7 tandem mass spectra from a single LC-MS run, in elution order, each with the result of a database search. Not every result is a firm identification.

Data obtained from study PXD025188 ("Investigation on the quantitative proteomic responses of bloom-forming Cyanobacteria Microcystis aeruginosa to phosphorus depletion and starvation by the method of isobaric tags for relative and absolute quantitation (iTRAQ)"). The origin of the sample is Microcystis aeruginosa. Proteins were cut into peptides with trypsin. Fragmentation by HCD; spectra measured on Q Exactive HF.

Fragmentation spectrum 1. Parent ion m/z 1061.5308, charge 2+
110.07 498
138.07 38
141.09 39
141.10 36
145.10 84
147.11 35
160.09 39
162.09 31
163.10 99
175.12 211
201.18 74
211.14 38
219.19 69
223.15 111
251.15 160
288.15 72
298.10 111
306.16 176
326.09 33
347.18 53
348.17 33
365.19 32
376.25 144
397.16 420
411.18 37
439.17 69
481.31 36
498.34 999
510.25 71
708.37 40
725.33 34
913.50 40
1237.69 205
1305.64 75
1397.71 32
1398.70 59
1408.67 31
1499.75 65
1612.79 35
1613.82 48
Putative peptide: VC[+57.0215]HLNTC[+57.0215]PAGVATQDPLLR, probability 0.90
Mods: carbamidomethylation on C2 and carbamidomethylation on C7 | Protein match: NADH-dependent glutamate synthase large subunit (gltB, B0JQB9) | Location: 1130-1148 | Organism: Microcystis aeruginosa
Labelled peaks:
110.07 498 imm(H)
138.07 38 ?
141.09 39 ?
141.10 36 ?
145.10 84 ?
147.11 35 ?
160.09 39 ?
162.09 31 ?
163.10 99 ?
175.12 211 y1
201.18 74 ?
211.14 38 internal PL
219.19 69 ?
223.15 111 internal HL-28
251.15 160 internal HL
288.15 72 ?
298.10 111 internal C[+57.0215]H
306.16 176 ?
326.09 33 ?
347.18 53 ?
348.17 33 ?
365.19 32 internal HLN
376.25 144 ?
397.16 420 b3
411.18 37 internal C[+57.0215]HL
439.17 69 ?
481.31 36 y4-17
498.34 999 y4
510.25 71 b4
708.37 40 ?
725.33 34 b6
913.50 40 y8
1237.69 205 y12
1305.64 75 ?
1397.71 32 y13
1398.70 59 ?
1408.67 31 ?
1499.75 65 ?
1612.79 35 ?
1613.82 48 ?

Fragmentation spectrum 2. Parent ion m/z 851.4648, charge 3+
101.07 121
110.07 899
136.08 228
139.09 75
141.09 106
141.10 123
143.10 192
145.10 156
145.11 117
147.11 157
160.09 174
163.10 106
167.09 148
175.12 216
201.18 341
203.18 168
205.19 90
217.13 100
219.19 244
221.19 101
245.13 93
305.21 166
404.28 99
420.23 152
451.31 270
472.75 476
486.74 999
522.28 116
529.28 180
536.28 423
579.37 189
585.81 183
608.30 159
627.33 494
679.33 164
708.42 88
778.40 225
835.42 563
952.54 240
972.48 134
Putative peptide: [+304.2054]-GMDAVGHVVTVQTPFEGAK[+304.2054] picked at isotope +1, probability 0.98
Mods: an iTRAQ 8-plex tag on the N-terminus and an iTRAQ 8-plex tag on K19 | Protein match: Putative helicase (MAE_13000, B0JT78) | Location: 478-496 | Organism: Microcystis aeruginosa
Labelled peaks:
101.07 121 imm(Q)
110.07 899 imm(H)
136.08 228 ?
139.09 75 ?
141.09 106 ?
141.10 123 ?
143.10 192 ?
145.10 156 ?
145.11 117 ?
147.11 157 ?
160.09 174 ?
163.10 106 ?
167.09 148 ?
175.12 216 ?
201.18 341 ?
203.18 168 ?
205.19 90 ?
217.13 100 internal PF-28
219.19 244 ?
221.19 101 ?
245.13 93 internal PF
305.21 166 cleaved tag
404.28 99 ?
420.23 152 ?
451.31 270 y1
472.75 476 ?
486.74 999 b7^2
522.28 116 ?
529.28 180 ?
536.28 423 b8^2
579.37 189 y3
585.81 183 b9^2
608.30 159 b3
627.33 494 b10-18^2
679.33 164 b4
708.42 88 y4
778.40 225 b5
835.42 563 b6
952.54 240 y6
972.48 134 b7

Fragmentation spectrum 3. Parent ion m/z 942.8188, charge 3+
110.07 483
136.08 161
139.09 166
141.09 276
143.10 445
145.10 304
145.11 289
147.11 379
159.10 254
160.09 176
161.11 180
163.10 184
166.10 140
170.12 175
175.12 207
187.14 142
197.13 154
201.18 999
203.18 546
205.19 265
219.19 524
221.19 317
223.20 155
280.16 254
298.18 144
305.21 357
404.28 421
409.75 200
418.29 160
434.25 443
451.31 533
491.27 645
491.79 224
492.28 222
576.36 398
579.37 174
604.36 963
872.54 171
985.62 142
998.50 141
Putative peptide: [+304.2054]-EGIPVTVITDSMAAHC[+57.0215]MQQK[+304.2054] picked at isotope +2, probability 0.55 or other, probability 0.45
Labelled peaks:
110.07 483 imm(H)
136.08 161 ?
139.09 166 ?
141.09 276 ?
143.10 445 ?
145.10 304 ?
145.11 289 ?
147.11 379 ?
159.10 254 ?
160.09 176 ?
161.11 180 ?
163.10 184 ?
166.10 140 ?
170.12 175 ?
175.12 207 ?
187.14 142 ?
197.13 154 ?
201.18 999 ?
203.18 546 ?
205.19 265 ?
219.19 524 ?
221.19 317 ?
223.20 155 ?
280.16 254 internal PVT-18
298.18 144 internal PVT
305.21 357 cleaved tag
404.28 421 ?
409.75 200 ?
418.29 160 ?
434.25 443 b1
451.31 533 y1
491.27 645 b2
491.79 224 ?
492.28 222 ?
576.36 398 a3
579.37 174 y2
604.36 963 b3
872.54 171 ?
985.62 142 ?
998.50 141 y5

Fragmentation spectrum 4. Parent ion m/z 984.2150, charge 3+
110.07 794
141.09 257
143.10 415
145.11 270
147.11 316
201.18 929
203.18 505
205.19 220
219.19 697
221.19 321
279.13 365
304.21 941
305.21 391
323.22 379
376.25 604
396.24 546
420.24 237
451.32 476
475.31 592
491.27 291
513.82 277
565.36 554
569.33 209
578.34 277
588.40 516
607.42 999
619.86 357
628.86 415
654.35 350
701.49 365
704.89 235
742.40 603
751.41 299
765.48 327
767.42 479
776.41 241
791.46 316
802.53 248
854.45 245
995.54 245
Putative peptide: [+304.2054]-AVIITHSETSTGVLNDLESINK[+304.2054] picked at isotope +1, probability 0.90 or [+304.2054]-AVIITHSETSTGVLN[+0.9840]DLESINK[+304.2054], probability 0.05
A deamidated peptide is hard to tell from a heavier isotope of the unmodified one.
Mods: an iTRAQ 8-plex tag on the N-terminus and an iTRAQ 8-plex tag on K22 | Protein match: Tritium exchange subunit (MAE_45040, B0JTM3) | Location: 134-155 | Organism: Microcystis aeruginosa
Labelled peaks for the first candidate:
110.07 794 imm(H)
141.09 257 ?
143.10 415 ?
145.11 270 ?
147.11 316 ?
201.18 929 ?
203.18 505 ?
205.19 220 ?
219.19 697 ?
221.19 321 ?
279.13 365 ?
304.21 941 ?
305.21 391 cleaved tag
323.22 379 ?
376.25 604 b1
396.24 546 ?
420.24 237 ?
451.32 476 y1
475.31 592 b2
491.27 291 ?
513.82 277 b7^2
565.36 554 y2
569.33 209 b8-18^2
578.34 277 b8^2
588.40 516 b3
607.42 999 ?
619.86 357 b9-18^2
628.86 415 b9^2
654.35 350 ?
701.49 365 b4
704.89 235 ?
742.40 603 b12-18^2
751.41 299 b12^2
765.48 327 y4
767.42 479 ?
776.41 241 ?
791.46 316 ?
802.53 248 b5
854.45 245 ?
995.54 245 ?

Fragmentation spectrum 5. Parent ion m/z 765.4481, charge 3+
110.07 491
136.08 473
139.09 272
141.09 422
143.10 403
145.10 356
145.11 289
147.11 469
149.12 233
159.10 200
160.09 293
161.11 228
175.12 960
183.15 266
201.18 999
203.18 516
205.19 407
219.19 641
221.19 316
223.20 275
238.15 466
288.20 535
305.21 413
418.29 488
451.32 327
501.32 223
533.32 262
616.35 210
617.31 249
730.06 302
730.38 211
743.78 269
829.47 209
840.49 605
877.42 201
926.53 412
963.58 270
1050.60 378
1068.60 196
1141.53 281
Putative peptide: [+304.2054]-M[+15.9949]LDK[+304.2054]IEVPIEAIAAR picked at isotope +1, probability 0.60 or other, probability 0.40
Labelled peaks:
110.07 491 ?
136.08 473 ?
139.09 272 ?
141.09 422 ?
143.10 403 ?
145.10 356 ?
145.11 289 ?
147.11 469 ?
149.12 233 ?
159.10 200 ?
160.09 293 ?
161.11 228 ?
175.12 960 y1
183.15 266 ?
201.18 999 ?
203.18 516 ?
205.19 407 ?
219.19 641 ?
221.19 316 ?
223.20 275 ?
238.15 466 ?
288.20 535 ?
305.21 413 ?
418.29 488 ?
451.32 327 ?
501.32 223 y5
533.32 262 ?
616.35 210 ?
617.31 249 ?
730.06 302 ?
730.38 211 ?
743.78 269 precursor-64^3
829.47 209 ?
840.49 605 y8
877.42 201 ?
926.53 412 ?
963.58 270 ?
1050.60 378 y10-18
1068.60 196 y10
1141.53 281 ?

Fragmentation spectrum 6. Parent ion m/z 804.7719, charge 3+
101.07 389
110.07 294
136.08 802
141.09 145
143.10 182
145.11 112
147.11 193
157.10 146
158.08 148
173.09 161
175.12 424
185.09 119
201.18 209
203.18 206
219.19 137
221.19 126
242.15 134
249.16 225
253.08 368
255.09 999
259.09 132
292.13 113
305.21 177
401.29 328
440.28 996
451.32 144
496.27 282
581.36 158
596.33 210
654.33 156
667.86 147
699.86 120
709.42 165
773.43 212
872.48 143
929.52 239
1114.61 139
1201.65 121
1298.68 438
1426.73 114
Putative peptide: [+304.2054]-LYQYLGAPSGQGVAWDLIR picked at isotope +1, probability 0.99
Mods: an iTRAQ 8-plex tag on the N-terminus | Protein match: 4-alpha-glucanotransferase (MAE_54130, B0JGG9) | Location: 418-436 | Organism: Microcystis aeruginosa
Labelled peaks:
101.07 389 imm(Q)
110.07 294 ?
136.08 802 imm(Y)
141.09 145 ?
143.10 182 ?
145.11 112 ?
147.11 193 ?
157.10 146 ?
158.08 148 ?
173.09 161 ?
175.12 424 y1
185.09 119 ?
201.18 209 ?
203.18 206 ?
219.19 137 ?
221.19 126 ?
242.15 134 internal LGA
249.16 225 ?
253.08 368 ?
255.09 999 ?
259.09 132 ?
292.13 113 ?
305.21 177 ?
401.29 328 y3
440.28 996 ?
451.32 144 ?
496.27 282 ?
581.36 158 b2
596.33 210 ?
654.33 156 ?
667.86 147 ?
699.86 120 ?
709.42 165 b3
773.43 212 y6
872.48 143 b4
929.52 239 y8
1114.61 139 y10
1201.65 121 ?
1298.68 438 y12
1426.73 114 y14

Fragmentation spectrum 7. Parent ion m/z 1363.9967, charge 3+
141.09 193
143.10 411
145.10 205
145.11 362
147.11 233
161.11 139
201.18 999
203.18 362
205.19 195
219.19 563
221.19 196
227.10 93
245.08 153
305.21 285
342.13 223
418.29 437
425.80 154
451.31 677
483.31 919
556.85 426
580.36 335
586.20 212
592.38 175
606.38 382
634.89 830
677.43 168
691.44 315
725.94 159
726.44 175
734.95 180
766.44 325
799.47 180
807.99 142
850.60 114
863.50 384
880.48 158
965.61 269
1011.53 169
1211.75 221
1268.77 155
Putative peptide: [+304.2054]-LK[+304.2054]DFVGISEQPEDEDETDYEEMNWEK[+304.2054] picked at isotope +2, probability 0.99
Mods: an iTRAQ 8-plex tag on the N-terminus, an iTRAQ 8-plex tag on K2 and an iTRAQ 8-plex tag on K26 | Protein match: Cell division protein SepF (ycf50, B0JHK1) | Location: 8-33 | Organism: Microcystis aeruginosa
Labelled peaks:
141.09 193 ?
143.10 411 ?
145.10 205 ?
145.11 362 ?
147.11 233 ?
161.11 139 ?
201.18 999 ?
203.18 362 ?
205.19 195 ?
219.19 563 ?
221.19 196 ?
227.10 93 internal PE
245.08 153 internal ED
305.21 285 cleaved tag
342.13 223 internal PED
418.29 437 b1
425.80 154 b2^2
451.31 677 y1
483.31 919 b3^2
556.85 426 b4^2
580.36 335 y2
586.20 212 internal PEDED
592.38 175 ?
606.38 382 b5^2
634.89 830 b6^2
677.43 168 ?
691.44 315 b7^2
725.94 159 b8-18^2
726.44 175 b8-17^2
734.95 180 b8^2
766.44 325 y3
799.47 180 b9^2
807.99 142 ?
850.60 114 b2
863.50 384 b10^2
880.48 158 y4
965.61 269 b3
1011.53 169 y5
1211.75 221 b5
1268.77 155 b6